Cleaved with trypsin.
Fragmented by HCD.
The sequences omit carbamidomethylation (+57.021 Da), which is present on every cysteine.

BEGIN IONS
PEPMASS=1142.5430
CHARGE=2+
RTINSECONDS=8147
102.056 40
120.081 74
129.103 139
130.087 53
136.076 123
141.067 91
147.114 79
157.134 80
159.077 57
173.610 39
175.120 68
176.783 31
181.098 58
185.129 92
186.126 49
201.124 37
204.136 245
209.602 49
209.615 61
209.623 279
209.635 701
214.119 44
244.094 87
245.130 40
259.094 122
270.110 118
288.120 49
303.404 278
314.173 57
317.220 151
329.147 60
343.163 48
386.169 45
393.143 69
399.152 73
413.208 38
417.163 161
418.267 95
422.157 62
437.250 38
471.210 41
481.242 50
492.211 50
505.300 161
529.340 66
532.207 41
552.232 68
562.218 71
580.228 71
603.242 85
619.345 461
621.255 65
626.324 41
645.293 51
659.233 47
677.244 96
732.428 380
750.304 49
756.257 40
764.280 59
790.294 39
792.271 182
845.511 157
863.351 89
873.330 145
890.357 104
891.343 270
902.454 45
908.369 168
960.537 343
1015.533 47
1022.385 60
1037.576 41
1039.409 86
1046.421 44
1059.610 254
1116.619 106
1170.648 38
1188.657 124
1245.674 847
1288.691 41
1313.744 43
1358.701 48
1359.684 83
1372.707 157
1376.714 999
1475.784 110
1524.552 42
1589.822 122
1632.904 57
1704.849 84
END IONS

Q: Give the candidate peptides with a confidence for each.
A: GTEEYDNVMGEVDIINSTLGK (firm)

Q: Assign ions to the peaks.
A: y13 at 1376.714; y12 at 1245.674; y6 at 619.345; y7 at 732.428; y9 at 960.537; b8-NH3 at 891.343; y10 at 1059.610; y2 at 204.136; b7-NH3 at 792.271; b8 at 908.369; b4 at 417.163; y5 at 505.300; y8 at 845.511; y3 at 317.220; y1-H2O at 129.103; y11 at 1188.657; immonium Y at 136.076; y15 at 1589.822; EE internal at 259.094; b3-H2O at 270.110; y14 at 1475.784; b8-H2O at 890.357; b6-H2O at 677.244; y4 at 418.267; b2-H2O at 141.067; b9 at 1039.409; y16 at 1704.849; y13-NH3 at 1359.684; y1 at 147.114; b4-H2O at 399.152; b5 at 580.228; b5-H2O at 562.218; YDN internal at 393.143; a5 at 552.232; EEY internal at 422.157; DNV internal at 329.147; b9-NH3 at 1022.385; b2 at 159.077; y1-NH3 at 130.087; YDNV internal at 492.211; b3 at 288.120; y2-H2O at 186.126; y13-H2O at 1358.701; NV internal at 214.119; immonium E at 102.056; y11-H2O at 1170.648